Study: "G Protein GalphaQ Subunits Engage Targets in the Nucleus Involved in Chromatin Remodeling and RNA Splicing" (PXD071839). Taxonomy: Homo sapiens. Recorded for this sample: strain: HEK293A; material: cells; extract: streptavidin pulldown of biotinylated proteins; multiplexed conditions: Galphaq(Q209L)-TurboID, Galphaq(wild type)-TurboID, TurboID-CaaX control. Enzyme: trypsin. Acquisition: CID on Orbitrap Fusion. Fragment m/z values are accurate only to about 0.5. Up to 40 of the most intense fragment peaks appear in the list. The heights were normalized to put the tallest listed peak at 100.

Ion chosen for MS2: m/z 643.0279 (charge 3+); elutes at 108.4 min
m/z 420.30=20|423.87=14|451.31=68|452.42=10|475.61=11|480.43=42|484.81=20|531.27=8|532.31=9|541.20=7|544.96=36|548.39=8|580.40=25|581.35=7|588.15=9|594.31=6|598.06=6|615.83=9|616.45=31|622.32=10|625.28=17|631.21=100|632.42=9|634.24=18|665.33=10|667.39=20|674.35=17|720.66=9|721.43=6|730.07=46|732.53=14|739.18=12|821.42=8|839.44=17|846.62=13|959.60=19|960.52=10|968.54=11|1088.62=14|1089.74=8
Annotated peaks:
ion	m/z
b9++	631.21
y1	451.31
b11-H2O++	730.07
b6++	480.43
b7++	544.96
y2	580.40
y5++	420.30
y3	667.39
y6++	484.81
b6	959.60
y5	839.44
b10++	674.35
b4	732.53
b5++	423.87
b7	1088.62
b5	846.62
b11++	739.18
y6	968.54
b10-H2O++	665.33
b6 isotope	960.52
y1 isotope	452.42
b2	532.31
b7 isotope	1089.74
y5-H2O	821.42
y2 isotope	581.35
y7++	541.20
Peptide candidates: {"[TMTpro]-VQSLNIEN[Deamidated]GSEK[TMTpro]": "95%"}
Modified residues: a TMTpro tag on the N-terminus, deamidation on N8 and a TMTpro tag on K12 | Formula: C70[13C]14H141N17[15N]4O29 | Calculated monoisotopic mass: 1926.0555 Da | Precursor mass error: +3.3 ppm | Bond coverage: 8 of 11 | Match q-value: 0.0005 | Source protein: Thyroid receptor-interacting protein 11 (TRIP11, Q15643) | Residues: 999-1010 | Species: Homo sapiens | Observed mass: 1926.062 Da | Order taken from the database: V1-Q2, S3-L4, N8-G9